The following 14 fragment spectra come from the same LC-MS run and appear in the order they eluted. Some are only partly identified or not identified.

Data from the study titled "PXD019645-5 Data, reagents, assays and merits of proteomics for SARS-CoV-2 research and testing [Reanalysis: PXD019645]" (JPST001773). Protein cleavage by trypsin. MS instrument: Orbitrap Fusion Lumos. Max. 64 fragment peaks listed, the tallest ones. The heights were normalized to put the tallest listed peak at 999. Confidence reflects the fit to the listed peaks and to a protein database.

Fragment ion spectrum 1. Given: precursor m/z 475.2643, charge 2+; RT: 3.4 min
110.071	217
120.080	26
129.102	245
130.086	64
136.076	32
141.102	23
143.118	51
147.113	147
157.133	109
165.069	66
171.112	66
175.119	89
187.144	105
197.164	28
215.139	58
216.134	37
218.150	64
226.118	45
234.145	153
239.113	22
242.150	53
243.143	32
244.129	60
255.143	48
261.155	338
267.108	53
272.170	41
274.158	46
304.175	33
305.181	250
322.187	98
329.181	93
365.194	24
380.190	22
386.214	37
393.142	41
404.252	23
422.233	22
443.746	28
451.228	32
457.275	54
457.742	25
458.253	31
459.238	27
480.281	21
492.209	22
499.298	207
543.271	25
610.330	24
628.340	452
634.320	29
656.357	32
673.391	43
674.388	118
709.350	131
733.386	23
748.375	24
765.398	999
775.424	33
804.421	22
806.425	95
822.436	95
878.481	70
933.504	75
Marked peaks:
110.071  immonium H
157.133  a2
175.119  y1
226.118  b4++
239.113  HE-CO internal
255.143  y2-NH3
267.108  HE internal
272.170  y2
304.175  b3-H2O
322.187  b3
380.190  LHE internal
386.214  y3
451.228  b4
499.298  y4
610.330  y5-H2O
628.340  y5
748.375  y6-NH3
765.398  y6
878.481  y7
Candidate sequences:
1) ALHELNPR (50%)
2) AIHELNPR (50%)
Leucine and isoleucine cannot be told apart here.

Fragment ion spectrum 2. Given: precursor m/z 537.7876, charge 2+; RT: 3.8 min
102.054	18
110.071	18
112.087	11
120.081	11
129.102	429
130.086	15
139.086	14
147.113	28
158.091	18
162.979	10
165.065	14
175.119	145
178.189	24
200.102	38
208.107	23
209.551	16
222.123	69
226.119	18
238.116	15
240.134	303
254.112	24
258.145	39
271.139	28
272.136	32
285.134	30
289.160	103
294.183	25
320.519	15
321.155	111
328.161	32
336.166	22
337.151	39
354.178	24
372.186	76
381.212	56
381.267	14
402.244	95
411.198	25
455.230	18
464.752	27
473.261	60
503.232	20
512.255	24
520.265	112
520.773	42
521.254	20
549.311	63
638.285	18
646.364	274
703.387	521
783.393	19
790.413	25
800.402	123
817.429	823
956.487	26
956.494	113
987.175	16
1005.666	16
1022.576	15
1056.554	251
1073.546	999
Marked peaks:
102.054  a1
112.087  immonium R-NH3
120.081  immonium F
158.091  y1-NH3
175.119  y1
240.134  b2-H2O
258.145  b2
272.136  y2-NH3
289.160  y2
328.161  b6-H2O++
354.178  b3-H2O
372.186  b3
402.244  y3
411.198  b4-H2O
464.752  y8-NH3++
473.261  y8++
549.311  y4
646.364  y5
703.387  y6
800.402  y7-NH3
817.429  y7
Candidate sequences:
1) EKNGPFINR (99%)
Monoisotopic mass: 1073.5618 Da
Matched intensity: 50%
Stretches of unproven order: none

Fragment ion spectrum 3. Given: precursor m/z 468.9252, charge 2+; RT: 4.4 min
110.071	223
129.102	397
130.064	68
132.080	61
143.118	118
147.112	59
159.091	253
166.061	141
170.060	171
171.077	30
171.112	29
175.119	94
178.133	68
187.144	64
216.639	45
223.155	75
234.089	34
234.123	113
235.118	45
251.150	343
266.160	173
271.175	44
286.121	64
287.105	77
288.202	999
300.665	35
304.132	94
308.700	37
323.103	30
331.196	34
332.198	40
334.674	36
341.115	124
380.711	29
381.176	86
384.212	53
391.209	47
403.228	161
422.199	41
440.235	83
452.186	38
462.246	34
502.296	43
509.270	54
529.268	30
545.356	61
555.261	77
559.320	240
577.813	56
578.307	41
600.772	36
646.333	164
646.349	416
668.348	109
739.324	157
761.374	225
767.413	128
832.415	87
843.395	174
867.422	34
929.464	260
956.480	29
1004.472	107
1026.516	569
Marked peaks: no ion series assigned
Candidate sequences: unknown

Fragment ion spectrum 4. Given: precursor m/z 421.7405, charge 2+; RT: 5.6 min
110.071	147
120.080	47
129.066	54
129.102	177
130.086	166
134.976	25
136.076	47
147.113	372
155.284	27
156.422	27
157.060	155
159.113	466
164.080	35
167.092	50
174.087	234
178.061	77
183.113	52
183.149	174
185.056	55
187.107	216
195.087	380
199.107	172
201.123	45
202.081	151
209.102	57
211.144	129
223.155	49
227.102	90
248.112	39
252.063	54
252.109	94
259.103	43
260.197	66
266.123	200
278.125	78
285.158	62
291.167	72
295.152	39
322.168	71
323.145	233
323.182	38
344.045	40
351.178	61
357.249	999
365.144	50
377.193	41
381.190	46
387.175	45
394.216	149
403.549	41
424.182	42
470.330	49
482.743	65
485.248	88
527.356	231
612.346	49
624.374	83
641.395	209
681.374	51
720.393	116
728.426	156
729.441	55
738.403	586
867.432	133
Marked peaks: no ion series assigned
Candidate sequences: no peptide assigned

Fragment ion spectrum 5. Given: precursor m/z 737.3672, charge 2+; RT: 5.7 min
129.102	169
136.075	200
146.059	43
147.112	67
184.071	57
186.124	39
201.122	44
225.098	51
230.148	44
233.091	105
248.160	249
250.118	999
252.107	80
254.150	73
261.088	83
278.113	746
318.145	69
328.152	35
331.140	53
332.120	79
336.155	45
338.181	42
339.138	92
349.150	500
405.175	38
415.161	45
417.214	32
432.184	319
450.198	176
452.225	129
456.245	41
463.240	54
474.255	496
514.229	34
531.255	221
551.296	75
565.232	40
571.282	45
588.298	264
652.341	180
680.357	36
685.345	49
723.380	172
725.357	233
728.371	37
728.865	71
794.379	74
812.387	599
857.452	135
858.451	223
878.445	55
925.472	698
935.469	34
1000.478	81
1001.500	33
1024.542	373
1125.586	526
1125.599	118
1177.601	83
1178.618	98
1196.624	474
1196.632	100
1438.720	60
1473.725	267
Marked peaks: no ion series assigned
Candidate sequences: no confident match

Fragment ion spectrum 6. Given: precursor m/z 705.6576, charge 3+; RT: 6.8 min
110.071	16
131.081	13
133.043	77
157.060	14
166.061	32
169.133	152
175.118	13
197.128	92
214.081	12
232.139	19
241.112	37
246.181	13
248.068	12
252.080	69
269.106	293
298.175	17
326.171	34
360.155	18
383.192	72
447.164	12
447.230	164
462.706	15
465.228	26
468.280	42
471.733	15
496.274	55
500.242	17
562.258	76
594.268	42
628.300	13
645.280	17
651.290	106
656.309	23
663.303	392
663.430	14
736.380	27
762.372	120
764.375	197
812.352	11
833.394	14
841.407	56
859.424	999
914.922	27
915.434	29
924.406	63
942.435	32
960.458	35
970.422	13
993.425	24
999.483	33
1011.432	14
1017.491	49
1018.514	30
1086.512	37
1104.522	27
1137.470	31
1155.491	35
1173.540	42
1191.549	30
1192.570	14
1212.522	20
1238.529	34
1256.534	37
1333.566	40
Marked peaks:
110.071  immonium H
133.043  immonium C(cam)
169.133  PV-CO internal
175.118  y1
197.128  PV internal
232.139  y2
241.112  a2
248.068  C[+57.0215]S internal
269.106  b2
298.175  TPV internal
326.171  PVE internal
383.192  PVEG internal
447.230  y4
462.706  b8++
465.228  b4
471.733  y9-H2O++
496.274  PVEGI internal
500.242  y10-H2O++
562.258  y5
594.268  b5
651.290  b6
656.309  PVEGIC[+57.0215] internal
663.303  y6
736.380  a7
762.372  y7
764.375  b7
841.407  y8-H2O
859.424  y8
914.922  y18-H2O++
924.406  b8
993.425  b9-H2O
999.483  y10-H2O
1011.432  b9
1017.491  y10
1086.512  y11-H2O
1104.522  y11
1137.470  b11-H2O
1155.491  b11
1173.540  y12-H2O
1191.549  y12
1238.529  b12-H2O
1256.534  b12
1333.566  y13-H2O
Candidate sequences:
1) MHPVEGIC[+57.0215]SSGTPVTDSQGR (99%)
Monoisotopic mass: 2113.9521 Da
Matched intensity: 89%
Stretches of unproven order: M1-H2, P3-V4, S17-Q18

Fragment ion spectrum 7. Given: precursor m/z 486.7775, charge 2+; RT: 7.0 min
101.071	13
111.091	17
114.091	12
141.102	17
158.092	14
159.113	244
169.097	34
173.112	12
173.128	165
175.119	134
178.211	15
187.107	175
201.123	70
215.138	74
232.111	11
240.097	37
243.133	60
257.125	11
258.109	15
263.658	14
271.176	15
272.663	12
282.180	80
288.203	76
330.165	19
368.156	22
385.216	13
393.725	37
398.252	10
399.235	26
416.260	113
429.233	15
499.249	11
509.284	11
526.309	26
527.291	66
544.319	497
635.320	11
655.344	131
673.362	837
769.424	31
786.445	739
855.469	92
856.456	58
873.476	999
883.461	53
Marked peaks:
101.071  immonium Q
158.092  y1-NH3
159.113  a2
169.097  b2-H2O
173.128  SL-CO internal
175.119  y1
187.107  b2
201.123  SL internal
215.138  LE-CO internal
240.097  EQ-H2O internal
243.133  LE internal
257.125  QQ internal
258.109  EQ internal
271.176  y2-NH3
272.663  y4++
282.180  b3-H2O
288.203  y2
330.165  SLE internal
385.216  y6-NH3++
393.725  y6++
398.252  y3-H2O
399.235  y3-NH3
416.260  y3
429.233  b4
499.249  LEQQ internal
526.309  y4-H2O
527.291  y4-NH3
544.319  y4
655.344  y5-H2O
673.362  y5
769.424  y6-NH3
786.445  y6
855.469  y7-H2O
856.456  y7-NH3
873.476  y7
Candidate sequences:
1) VSLEQQLR (99%)
Monoisotopic mass: 971.5400 Da
Matched intensity: 96%
Stretches of unproven order: none

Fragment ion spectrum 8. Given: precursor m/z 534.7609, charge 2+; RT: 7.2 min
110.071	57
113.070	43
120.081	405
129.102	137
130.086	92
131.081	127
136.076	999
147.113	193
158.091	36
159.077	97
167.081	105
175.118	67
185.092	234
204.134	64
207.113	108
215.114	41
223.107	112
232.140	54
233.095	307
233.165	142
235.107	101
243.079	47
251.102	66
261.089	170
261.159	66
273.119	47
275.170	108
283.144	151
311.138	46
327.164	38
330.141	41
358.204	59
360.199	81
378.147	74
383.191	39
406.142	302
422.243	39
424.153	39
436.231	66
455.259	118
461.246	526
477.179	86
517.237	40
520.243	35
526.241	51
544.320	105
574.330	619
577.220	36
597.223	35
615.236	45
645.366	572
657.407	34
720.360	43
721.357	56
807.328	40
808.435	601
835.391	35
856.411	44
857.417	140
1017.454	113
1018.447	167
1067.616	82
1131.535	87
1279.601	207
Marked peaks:
136.076  immonium Y
158.091  y1-NH3
175.118  y1
207.113  YA-CO internal
215.114  y2-NH3
232.140  y2
233.095  a2
235.107  YA internal
243.079  b2-H2O
261.089  b2
360.199  y3
406.142  b3-H2O
424.153  b3
461.246  y4
477.179  b4-H2O
574.330  y5
645.366  y6
808.435  y7
Candidate sequences:
1) EMYALTQGR (99%)
Monoisotopic mass: 1067.5070 Da
Matched intensity: 53%
Stretches of unproven order: E1-M2

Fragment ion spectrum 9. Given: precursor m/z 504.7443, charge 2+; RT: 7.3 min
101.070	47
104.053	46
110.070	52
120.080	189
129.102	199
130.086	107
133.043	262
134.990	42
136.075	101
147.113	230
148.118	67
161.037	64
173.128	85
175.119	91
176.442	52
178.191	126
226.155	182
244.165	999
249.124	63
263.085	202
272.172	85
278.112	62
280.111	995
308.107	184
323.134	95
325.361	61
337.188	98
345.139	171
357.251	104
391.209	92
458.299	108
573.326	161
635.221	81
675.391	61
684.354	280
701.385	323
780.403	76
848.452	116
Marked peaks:
101.070  immonium Q
120.080  immonium F
129.102  y1-H2O
130.086  y1-NH3
133.043  a1
147.113  y1
148.118  y1 isotope
226.155  y2-H2O
244.165  y2
280.111  a2
308.107  b2
345.139  QDT internal
357.251  y3
458.299  y4
573.326  y5
684.354  y6-NH3
701.385  y6
848.452  y7
Candidate sequences:
1) C[+57.0215]FQDTLPK (99%)
Monoisotopic mass: 1007.4746 Da
Matched intensity: 74%
Stretches of unproven order: none

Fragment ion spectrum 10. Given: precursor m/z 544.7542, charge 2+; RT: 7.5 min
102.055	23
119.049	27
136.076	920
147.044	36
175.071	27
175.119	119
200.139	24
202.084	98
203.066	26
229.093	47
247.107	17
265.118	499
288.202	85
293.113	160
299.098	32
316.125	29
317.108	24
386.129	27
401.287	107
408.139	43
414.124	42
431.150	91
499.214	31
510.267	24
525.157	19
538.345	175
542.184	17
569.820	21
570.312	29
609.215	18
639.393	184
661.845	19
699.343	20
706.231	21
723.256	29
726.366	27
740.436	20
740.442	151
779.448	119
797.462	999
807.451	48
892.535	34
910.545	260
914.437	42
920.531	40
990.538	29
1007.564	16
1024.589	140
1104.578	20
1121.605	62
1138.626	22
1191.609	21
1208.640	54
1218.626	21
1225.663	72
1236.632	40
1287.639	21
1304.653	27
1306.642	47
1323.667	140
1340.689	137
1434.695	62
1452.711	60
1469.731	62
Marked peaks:
102.055  immonium E
175.071  b2
175.119  y1
699.343  y5
914.437  y8
Candidate sequences:
1) SSGGTEFFTR (50%)
2) something unlisted (50%)

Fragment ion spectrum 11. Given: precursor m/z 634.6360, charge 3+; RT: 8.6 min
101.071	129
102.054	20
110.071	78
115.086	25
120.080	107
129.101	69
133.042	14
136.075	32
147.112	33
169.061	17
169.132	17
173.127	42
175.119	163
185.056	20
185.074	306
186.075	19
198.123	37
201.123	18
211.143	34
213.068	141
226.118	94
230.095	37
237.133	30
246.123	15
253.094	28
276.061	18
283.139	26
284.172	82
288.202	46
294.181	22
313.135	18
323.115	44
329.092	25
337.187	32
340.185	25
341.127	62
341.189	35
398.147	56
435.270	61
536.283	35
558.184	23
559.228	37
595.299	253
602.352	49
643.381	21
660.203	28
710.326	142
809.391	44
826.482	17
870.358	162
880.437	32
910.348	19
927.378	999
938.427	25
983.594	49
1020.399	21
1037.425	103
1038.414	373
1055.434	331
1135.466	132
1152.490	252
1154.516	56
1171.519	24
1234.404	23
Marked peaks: no ion series assigned
Candidate sequences: not identified

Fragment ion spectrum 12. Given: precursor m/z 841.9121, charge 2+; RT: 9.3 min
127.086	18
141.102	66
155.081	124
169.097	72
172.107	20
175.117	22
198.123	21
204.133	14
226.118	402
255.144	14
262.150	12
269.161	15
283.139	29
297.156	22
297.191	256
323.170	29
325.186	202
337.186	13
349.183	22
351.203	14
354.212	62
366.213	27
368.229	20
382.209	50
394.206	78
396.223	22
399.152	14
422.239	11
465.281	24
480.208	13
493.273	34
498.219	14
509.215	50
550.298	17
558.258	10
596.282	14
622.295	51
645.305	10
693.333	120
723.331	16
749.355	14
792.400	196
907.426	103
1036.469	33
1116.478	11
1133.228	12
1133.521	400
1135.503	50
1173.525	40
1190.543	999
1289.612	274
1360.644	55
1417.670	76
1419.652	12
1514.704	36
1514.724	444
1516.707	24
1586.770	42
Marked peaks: no ion series assigned
Candidate sequences: unidentified

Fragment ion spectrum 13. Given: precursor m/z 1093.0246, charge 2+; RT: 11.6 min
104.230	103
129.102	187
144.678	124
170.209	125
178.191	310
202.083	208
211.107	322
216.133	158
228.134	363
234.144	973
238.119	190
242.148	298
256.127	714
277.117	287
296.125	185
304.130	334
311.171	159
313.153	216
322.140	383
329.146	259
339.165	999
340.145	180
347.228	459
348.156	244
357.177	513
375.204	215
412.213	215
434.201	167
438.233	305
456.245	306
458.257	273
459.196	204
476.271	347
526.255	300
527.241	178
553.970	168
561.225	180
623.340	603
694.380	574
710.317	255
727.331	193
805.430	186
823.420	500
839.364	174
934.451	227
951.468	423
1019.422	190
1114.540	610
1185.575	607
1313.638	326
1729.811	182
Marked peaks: no ion series assigned
Candidate sequences: none found

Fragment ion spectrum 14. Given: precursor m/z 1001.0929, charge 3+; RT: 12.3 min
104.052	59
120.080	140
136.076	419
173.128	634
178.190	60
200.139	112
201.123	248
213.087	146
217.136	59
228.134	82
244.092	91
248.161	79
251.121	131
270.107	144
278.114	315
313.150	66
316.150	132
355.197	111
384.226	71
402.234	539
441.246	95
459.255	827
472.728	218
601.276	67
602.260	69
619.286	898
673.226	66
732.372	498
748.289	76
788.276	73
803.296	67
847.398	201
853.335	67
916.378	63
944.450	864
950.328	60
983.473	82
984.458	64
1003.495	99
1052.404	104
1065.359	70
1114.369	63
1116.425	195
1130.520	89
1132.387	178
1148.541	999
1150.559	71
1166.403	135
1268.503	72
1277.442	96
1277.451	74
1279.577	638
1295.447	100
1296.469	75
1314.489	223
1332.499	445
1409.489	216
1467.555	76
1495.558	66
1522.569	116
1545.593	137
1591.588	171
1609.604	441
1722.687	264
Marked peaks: no ion series assigned
Candidate sequences: no confident match